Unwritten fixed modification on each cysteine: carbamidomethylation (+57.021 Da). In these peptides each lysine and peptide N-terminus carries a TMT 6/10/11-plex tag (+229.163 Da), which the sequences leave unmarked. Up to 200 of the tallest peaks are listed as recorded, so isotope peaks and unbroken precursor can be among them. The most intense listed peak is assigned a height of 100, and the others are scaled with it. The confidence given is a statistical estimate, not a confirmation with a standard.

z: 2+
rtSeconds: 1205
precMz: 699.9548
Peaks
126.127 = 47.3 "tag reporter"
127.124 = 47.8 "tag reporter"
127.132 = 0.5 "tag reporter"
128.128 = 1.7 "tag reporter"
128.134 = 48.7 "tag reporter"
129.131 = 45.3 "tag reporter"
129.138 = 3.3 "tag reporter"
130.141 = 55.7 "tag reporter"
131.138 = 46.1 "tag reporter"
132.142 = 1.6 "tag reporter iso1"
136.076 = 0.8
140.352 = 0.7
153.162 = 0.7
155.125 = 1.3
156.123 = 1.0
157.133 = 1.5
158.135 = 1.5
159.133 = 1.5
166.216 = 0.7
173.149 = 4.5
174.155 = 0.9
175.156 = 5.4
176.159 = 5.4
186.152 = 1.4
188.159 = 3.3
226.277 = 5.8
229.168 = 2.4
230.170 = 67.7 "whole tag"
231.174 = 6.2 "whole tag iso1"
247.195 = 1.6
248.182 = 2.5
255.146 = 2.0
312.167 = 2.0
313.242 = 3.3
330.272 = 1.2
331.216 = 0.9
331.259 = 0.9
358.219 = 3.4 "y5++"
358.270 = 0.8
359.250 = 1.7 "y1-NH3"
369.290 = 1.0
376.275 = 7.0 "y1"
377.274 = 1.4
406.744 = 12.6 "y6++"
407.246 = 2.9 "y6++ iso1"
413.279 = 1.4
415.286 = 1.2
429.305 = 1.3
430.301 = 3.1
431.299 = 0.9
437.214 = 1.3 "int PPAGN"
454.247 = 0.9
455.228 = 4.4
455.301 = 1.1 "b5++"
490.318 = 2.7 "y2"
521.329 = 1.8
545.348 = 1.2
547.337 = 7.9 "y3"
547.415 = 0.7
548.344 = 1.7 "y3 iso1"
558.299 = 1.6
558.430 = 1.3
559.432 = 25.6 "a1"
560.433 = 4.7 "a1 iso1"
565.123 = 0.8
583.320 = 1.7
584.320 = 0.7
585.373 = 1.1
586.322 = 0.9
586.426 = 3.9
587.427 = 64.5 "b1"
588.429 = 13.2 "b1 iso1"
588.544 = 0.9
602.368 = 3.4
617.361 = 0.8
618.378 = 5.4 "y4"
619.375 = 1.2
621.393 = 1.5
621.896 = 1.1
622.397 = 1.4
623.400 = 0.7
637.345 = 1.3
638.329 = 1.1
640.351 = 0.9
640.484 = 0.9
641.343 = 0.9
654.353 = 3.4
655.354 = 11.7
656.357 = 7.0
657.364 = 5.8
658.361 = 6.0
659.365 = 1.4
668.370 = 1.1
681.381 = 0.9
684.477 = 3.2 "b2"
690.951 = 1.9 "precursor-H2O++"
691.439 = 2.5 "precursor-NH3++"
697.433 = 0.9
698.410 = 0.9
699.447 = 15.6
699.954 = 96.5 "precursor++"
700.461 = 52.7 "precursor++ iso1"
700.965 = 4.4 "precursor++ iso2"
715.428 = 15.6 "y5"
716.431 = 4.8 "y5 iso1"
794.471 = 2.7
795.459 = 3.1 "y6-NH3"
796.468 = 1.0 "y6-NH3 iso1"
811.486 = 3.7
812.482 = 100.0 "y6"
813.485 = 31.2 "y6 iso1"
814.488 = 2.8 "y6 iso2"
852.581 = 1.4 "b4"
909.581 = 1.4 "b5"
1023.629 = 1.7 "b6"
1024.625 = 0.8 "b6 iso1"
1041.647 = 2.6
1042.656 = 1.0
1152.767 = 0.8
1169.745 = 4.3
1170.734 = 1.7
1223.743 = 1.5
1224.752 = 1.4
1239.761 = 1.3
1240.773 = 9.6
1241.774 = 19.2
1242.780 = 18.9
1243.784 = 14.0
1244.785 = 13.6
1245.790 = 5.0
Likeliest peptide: KPPAGNK
P(correct): 99%
Molecular formula: C55[13C]12H114N13[15N]3O15
Precursor mass error: -0.9 ppm
Explained intensity: 77%
Precursor neutral mass: 1397.895 Da

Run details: Sample organism: Homo sapiens. Conditions of this sample: strain: SaOS-2; material: osteosarcoma cells; tmt mix: MST4 overexpression and empty vector control, three replicates each. Digestion: trypsin. These are HCD spectra acquired on Orbitrap Fusion.